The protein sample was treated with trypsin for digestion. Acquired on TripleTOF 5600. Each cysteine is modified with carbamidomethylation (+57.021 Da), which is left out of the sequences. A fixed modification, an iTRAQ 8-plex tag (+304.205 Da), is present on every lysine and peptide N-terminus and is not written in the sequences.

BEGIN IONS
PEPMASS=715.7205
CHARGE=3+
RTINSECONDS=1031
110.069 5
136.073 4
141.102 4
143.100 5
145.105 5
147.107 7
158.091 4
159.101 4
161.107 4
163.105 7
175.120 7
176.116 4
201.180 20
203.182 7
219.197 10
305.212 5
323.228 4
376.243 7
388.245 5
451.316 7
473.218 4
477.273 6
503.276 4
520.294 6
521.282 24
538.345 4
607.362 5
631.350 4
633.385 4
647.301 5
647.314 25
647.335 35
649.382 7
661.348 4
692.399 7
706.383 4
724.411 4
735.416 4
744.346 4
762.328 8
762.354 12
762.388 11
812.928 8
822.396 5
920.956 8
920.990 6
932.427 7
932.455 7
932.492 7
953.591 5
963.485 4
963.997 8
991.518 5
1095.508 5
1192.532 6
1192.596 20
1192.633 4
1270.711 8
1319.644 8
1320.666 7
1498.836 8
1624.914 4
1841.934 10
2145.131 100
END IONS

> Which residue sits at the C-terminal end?
R, arginine.

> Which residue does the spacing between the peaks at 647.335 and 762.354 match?
Spacing 115.019 -> asparagine (N) with deamidation, residue mass 115.027.

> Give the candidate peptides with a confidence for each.
TDKPYGIN[Deamidated]GGMNLR, 0.99

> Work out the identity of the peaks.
{"136.073": "immonium Y", "158.091": "y_1-NH3", "175.120": "y_1", "305.212": "tag ion", "503.276": "b_2-H2O", "521.282": "b_2", "607.362": "b_5 2+", "647.335": "y_6", "692.399": "b_7 2+", "762.354": "y_7", "812.928": "y_12 2+", "920.956": "b_12-NH3 2+", "932.455": "y_9", "953.591": "b_3", "1095.508": "y_10", "1192.596": "y_11", "1270.711": "b_6", "1498.836": "b_8"}